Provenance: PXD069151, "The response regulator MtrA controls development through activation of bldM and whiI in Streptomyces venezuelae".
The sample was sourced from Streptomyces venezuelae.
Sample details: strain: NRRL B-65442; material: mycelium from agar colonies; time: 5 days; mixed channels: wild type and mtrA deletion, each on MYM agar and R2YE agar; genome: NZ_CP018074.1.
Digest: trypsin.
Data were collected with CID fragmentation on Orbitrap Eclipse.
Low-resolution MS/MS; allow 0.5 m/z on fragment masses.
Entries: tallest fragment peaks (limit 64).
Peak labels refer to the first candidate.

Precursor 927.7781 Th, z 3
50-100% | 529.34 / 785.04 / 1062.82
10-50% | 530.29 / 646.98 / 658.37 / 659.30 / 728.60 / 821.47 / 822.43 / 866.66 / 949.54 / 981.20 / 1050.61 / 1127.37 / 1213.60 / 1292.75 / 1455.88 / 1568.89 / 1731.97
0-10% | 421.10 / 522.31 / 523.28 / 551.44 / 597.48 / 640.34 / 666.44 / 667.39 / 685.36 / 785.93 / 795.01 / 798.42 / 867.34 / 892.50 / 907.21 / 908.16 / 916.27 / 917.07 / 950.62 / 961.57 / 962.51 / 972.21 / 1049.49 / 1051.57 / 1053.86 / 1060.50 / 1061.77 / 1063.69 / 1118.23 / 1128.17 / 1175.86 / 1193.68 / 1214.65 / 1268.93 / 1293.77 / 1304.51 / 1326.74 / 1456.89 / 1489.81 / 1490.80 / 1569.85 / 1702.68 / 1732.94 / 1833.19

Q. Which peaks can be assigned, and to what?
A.
  1062.82 b15^2
  529.34 y5
  785.04 b11^2
  1127.37 b16^2
  728.60 b10^2
  866.66 b12^2
  821.47 y7
  658.37 y6
  646.98 b9^2
  1292.75 b9
  1568.89 b11
  1213.60 y10
  1455.88 b10
  530.29 y5 iso1
  1050.61 y9
  1731.97 b12
  659.30 y6 iso1
  822.43 y7 iso1
  949.54 y8
  981.20 b14^2
  1569.85 b11 iso1
  1304.51 b20^2
  666.44 b3
  1732.94 b12 iso1
  908.16 b13-H2O^2
  597.48 b8^2
  1293.77 b9 iso1
  1214.65 y10 iso1
  1118.23 b16-H2O^2
  972.21 b14-H2O^2
  1051.57 y9 iso1
  1193.68 b8
  950.62 y8 iso1
  1489.81 y12
  892.50 b5
  551.44 b2
  1490.80 y12 iso1
  1326.74 y11
  640.34 y6-H2O
  1268.93 b19^2
  667.39 b3 iso1
  1175.86 b17^2
  1456.89 b10 iso1
  795.01 y13^2

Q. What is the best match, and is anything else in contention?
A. [TMTpro]-FVDPEDGEVYLYTQYEPADAR
Chance of being right: 99%

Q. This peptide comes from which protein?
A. Aminopeptidase N (pepN, A0A5P2B9Q8), residues 119 to 139.

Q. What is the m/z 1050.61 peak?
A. m/z: 1050.61 | Ion: y9 | Description: the last 9 residues (TQYEPADAR), charge 1+

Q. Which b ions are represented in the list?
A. b2, b3, b5, b8, b9, b10, b11, b12, b14, b15, b16, b17, b19 and b20.

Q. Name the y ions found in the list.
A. y5, y6, y7, y8, y9, y10, y11, y12 and y13.